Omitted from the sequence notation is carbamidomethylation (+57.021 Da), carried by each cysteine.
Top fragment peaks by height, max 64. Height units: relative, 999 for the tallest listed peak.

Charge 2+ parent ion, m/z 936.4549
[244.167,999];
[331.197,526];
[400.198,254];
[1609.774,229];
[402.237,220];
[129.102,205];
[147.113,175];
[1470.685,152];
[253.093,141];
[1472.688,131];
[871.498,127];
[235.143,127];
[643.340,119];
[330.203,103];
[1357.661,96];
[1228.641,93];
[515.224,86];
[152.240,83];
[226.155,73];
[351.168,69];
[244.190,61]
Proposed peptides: {"YVHDEGHYGWLLASPK": "firm, 99%"}
Modifications: none | Chemical formula: C88H122N22O24 | Monoisotopic mass: 1870.9002 Da | Error: -2.7 ppm | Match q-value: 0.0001
Matched peaks:
[244.167,999] "y_2";
[331.197,526] "y_3";
[400.198,254] "b_3";
[1609.774,229] "y_14";
[402.237,220] "y_4";
[129.102,205] "y_1-H2O";
[147.113,175] "y_1";
[1470.685,152] "b_12";
[253.093,141] "HD internal";
[1472.688,131] "y_13";
[871.498,127] "y_8";
[235.143,127] "a_2";
[643.340,119] "?";
[330.203,103] "?";
[1357.661,96] "?";
[1228.641,93] "y_11";
[515.224,86] "b_4";
[152.240,83] "?";
[226.155,73] "y_2-H2O";
[351.168,69] "?";
[244.190,61] "?"

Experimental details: Taxon: Nitrososphaera viennensis EN76. Experimental condition: strain: EN76; material: cells; treatment: copper limitation (TETA chelator); time: 13 days; extract: TRIzol protein extract. The enzyme used for digestion was trypsin. Instrument of acquisition: Q Exactive Plus. Fragment m/z values are singly charged equivalents where a charge could be assigned, and as recorded otherwise.